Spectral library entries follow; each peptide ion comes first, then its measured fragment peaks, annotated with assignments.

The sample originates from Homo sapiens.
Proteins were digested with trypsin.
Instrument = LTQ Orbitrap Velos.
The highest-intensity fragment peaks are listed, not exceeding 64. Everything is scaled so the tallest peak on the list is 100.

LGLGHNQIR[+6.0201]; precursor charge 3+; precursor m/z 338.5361
730.403 (14) "y6"
729.407 (1)
713.380 (1) "y6-NH3"
673.381 (4) "y5"
550.272 (1)
547.297 (1)
536.324 (26) "y4"
535.322 (3)
519.299 (4) "y4-NH3"
502.275 (1)
450.758 (2) "y8^2+"
437.190 (2) "int. GHNQ"
433.241 (1)
422.284 (5) "y3"
405.256 (1) "y3-NH3"
365.705 (8) "y6^2+"
357.192 (1) "y6-NH3^2+"
356.193 (1) "int. NQI"
348.188 (6)
328.684 (1) "y5-NH3^2+"
309.131 (3) "int. GHN"
294.223 (2) "y2"
291.120 (2)
280.207 (1)
277.197 (2) "y2-NH3"
252.108 (2) "int. HN"
243.109 (4) "int. NQ"
195.087 (13) "int. GH"
193.097 (2)
181.139 (13) "y1"
180.136 (1)
178.061 (4)
171.113 (8) "b2"
167.093 (10) "int. GH-CO"
164.113 (3) "y1-NH3"
150.066 (4)
143.118 (29) "a2"
132.077 (2)
122.071 (3)
120.104 (1)
117.104 (1)
110.072 (26) "Imm-H"
86.097 (100) "Imm-L/I"
83.061 (1)
74.079 (3)
Reliability: 0.99